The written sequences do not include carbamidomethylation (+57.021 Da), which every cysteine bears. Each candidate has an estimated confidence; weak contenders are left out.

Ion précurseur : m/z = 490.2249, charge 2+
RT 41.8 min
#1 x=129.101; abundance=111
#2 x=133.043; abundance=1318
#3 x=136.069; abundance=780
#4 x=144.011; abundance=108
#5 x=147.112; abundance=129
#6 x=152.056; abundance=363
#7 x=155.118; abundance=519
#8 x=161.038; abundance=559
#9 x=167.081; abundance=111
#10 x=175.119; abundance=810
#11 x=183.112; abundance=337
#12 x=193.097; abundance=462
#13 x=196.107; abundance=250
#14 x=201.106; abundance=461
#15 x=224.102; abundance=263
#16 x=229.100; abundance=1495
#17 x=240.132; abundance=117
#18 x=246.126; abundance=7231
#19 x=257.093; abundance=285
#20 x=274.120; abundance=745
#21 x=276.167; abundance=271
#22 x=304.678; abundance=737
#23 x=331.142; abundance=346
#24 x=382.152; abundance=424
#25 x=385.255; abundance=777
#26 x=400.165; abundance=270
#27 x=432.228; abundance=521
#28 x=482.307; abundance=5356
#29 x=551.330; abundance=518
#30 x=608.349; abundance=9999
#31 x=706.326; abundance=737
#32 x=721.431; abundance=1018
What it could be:
1) CLS[+79.9663]PGLPR (moderate, 80%)
2) CLS[+79.9663]GPLPR (very weak, 15%)
These differ by one swap of neighbours.
Interpreted peaks (top candidate):
- a1, 133.043
- y1, 175.119
- a2, 246.126
- b2, 274.120
- y6-H3PO4++, 304.678
- y3, 385.255
- y6-H3PO4, 608.349
- y6, 706.326
- y7-H3PO4, 721.431

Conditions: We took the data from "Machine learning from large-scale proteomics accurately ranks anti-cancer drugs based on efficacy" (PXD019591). The sample was sourced from Homo sapiens. The sample: material: cancer cell line. The protein sample was treated with trypsin for digestion. Spectra were acquired on Q Exactive Plus.